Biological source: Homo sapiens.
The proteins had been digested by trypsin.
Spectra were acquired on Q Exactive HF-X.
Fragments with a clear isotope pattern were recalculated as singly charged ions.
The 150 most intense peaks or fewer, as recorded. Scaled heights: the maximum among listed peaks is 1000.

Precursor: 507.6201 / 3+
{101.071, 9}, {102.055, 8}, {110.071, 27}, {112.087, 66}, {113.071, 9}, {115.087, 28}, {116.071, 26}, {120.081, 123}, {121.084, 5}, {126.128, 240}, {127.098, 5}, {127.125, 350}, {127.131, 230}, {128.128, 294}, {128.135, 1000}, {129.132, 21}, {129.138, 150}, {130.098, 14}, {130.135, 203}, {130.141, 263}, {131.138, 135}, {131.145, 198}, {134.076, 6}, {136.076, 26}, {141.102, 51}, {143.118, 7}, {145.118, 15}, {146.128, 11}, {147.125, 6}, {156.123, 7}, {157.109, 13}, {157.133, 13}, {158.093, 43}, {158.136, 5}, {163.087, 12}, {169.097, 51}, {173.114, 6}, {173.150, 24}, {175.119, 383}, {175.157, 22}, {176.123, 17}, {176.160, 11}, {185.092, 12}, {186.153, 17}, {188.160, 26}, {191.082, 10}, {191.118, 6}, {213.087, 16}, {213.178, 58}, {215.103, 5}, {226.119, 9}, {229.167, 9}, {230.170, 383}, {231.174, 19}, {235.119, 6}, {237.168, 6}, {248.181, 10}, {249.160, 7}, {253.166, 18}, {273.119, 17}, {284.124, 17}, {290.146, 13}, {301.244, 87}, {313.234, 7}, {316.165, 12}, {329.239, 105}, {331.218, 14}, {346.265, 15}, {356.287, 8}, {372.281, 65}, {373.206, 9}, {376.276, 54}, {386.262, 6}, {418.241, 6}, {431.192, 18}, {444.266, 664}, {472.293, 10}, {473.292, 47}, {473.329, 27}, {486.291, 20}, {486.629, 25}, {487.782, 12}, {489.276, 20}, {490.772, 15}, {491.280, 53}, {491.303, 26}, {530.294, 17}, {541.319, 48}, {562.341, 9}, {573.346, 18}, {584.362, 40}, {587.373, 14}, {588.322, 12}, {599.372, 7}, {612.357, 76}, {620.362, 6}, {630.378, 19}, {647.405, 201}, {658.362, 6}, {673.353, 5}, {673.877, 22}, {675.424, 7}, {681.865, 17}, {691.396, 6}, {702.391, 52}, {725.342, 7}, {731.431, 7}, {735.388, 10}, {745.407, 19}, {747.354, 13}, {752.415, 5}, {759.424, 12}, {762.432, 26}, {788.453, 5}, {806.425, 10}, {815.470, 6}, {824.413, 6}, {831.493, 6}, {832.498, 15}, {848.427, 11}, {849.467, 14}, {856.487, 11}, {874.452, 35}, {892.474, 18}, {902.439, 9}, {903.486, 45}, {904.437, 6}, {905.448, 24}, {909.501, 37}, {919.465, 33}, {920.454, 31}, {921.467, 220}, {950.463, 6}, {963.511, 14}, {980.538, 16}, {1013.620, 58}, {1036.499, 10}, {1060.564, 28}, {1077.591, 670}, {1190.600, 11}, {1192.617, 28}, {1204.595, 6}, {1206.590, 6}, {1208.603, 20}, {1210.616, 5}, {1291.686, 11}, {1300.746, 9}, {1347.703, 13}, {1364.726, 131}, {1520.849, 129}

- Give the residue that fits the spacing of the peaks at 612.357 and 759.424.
  Subtraction gives 147.067, which matches the residue mass of phenylalanine (F) (147.068).

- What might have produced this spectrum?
  #1 (tmt)-VDPAFDK(tmt)DR (confidence 0.99)

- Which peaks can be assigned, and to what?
  immonium R-NH3 at 112.087 | immonium F at 120.081 | immonium F M+1 at 121.084 | reporter ion at 126.128 | reporter ion at 127.125 | reporter ion at 127.131 | reporter ion at 128.128 | reporter ion at 128.135 | reporter ion at 129.132 | reporter ion at 129.138 | reporter ion at 130.135 | reporter ion at 130.141 | reporter ion at 131.138 | reporter ion at 131.145 | internal-PA-CO at 141.102 | y1-H2O at 157.109 | y1-NH3 at 158.093 | internal-PA at 169.097 | y1 at 175.119 | y1 M+1 at 176.123 | internal-DP-CO at 185.092 | internal-DP at 213.087 | cleaved tag at 230.170 | cleaved tag M+1 at 231.174 | y2-NH3 at 273.119 | internal-DPA at 284.124 | y2 at 290.146 | a1 at 301.244 | internal-PAF at 316.165 | b1 at 329.239 | y4-NH3++ at 373.206 | internal-DPAF at 431.192 | b2 at 444.266 | internal-DK(tmt) at 473.292 | y6++ at 490.772 | y7-H2O++ at 530.294 | b3 at 541.319 | a4 at 584.362 | internal-DK(tmt)D at 588.322 | b4 at 612.357 | internal-FDK(tmt) at 620.362 | y3-NH3 at 630.378 | y3 at 647.405 | b8++ at 673.877 | internal-AFDK(tmt) at 691.396 | a5 at 731.431 | internal-FDK(tmt)D at 735.388 | y4-NH3 at 745.407 | b5 at 759.424 | y4 at 762.432 | internal-PAFDK(tmt) at 788.453 | b6 at 874.452 | y5-NH3 at 892.474 | y5 at 909.501 | y6-NH3 at 963.511 | y6 at 980.538 | y7-NH3 at 1060.564 | y7 at 1077.591 | y8 at 1192.617 | prec at 1520.849